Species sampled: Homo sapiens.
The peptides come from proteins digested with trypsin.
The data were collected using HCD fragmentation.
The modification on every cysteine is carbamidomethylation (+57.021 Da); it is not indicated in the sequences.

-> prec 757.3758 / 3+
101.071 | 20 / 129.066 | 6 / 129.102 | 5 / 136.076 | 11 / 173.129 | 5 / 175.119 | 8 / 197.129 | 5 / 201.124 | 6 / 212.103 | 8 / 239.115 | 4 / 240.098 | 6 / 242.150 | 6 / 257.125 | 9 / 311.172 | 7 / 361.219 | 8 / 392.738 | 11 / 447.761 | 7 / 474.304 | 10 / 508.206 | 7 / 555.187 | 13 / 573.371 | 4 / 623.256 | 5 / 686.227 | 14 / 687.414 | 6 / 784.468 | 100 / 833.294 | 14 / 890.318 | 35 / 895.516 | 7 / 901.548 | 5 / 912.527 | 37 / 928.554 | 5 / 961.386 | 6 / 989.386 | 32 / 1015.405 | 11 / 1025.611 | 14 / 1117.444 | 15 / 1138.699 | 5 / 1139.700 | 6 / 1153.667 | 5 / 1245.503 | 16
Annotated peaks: 784.468 -> y7, 912.527 -> y8, 890.318 -> b7, 989.386 -> b8, 101.071 -> immonium Q, 1245.503 -> b10, 1117.444 -> b9, 833.294 -> b6, 1025.611 -> y9, 686.227 -> b5, 555.187 -> b4, 392.738 -> y7^2+, 474.304 -> y4, 257.125 -> int QQ, 361.219 -> y3, 175.119 -> y1, 212.103 -> int PN, 447.761 -> y8-18^2+, 311.172 -> int PNV, 201.124 -> int IS, 961.386 -> a8, 242.150 -> int QI, 687.414 -> y6, 173.129 -> int IS-28, 623.256 -> b10^2+, 1153.667 -> y10, 573.371 -> y5
Proposed sequence: (+42.01)-MEDHMFGVQQIQPNVISVR
Estimated probability: 99%
Mods: acetylation on the N-terminus
Calculated monoisotopic mass: 2269.0984 Da
Explained intensity: 83%